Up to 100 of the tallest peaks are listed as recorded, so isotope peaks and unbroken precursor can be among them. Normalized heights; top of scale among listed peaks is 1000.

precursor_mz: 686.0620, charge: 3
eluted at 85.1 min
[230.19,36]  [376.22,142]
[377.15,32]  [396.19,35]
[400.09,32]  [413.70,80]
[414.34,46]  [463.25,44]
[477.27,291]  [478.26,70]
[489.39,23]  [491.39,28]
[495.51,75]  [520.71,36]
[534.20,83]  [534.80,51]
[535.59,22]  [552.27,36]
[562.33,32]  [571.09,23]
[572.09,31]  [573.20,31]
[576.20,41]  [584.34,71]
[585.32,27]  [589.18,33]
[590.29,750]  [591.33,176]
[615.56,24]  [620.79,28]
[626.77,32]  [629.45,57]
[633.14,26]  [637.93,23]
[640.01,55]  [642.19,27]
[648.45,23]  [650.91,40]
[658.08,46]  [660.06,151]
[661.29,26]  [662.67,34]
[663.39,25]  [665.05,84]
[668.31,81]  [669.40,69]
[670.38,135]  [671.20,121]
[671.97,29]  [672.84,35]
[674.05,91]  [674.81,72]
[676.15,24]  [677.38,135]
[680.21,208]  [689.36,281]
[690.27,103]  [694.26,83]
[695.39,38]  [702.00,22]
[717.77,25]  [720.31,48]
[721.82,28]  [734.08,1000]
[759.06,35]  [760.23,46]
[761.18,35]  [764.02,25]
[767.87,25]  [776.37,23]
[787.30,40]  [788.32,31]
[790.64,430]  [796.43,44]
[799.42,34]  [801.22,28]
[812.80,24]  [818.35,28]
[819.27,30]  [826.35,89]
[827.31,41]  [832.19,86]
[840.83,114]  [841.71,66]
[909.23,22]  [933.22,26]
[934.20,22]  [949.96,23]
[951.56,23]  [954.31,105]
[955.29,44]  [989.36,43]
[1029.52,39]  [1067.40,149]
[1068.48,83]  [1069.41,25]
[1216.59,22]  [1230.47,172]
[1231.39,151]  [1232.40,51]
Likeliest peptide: (+229.16)-GLMYPYIYHVLTK(+229.16) - almost certain, 99%
Mods: a TMT 6/10/11-plex tag on the N-terminus and a TMT 6/10/11-plex tag on K13 | Calculated mass: 2055.1633 Da | Precursor mass error: +0.4 ppm | Share of listed intensity explained: 60% | Protein: Constitutive coactivator of PPAR-gamma-like protein 2 (Fam120c, Q8C3F2) | Location: 613-625 | Organism: Mus musculus | Observed mass: 2055.164 Da | Order taken from the database: G1-L2, M3-Y4, P5-Y6
Interpreted peaks:
376.22  y1
477.27  y2
590.29  y3
689.36  y4
826.35  y5
413.70  y5^2+
989.36  y6
400.09  b2
694.26  b4
954.31  b6
1067.40  b7
534.20  b7^2+
1230.47  b8
734.08  b10^2+
790.64  b11^2+
840.83  b12^2+
680.21  precursor-H2O^3+
377.15  y1 M+1
478.26  y2 M+1
591.33  y3 M+1
690.27  y4 M+1
695.39  b4 M+1
827.31  y5 M+1
955.29  b6 M+1
1068.48  b7 M+1
1231.39  b8 M+1

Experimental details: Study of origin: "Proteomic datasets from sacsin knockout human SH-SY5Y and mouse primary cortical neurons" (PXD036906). The specimen is from Mus musculus. Proteolysis was carried out with trypsin. The method of fragmentation was CID. Fragments were measured at unit resolution, so match them within 0.5 m/z.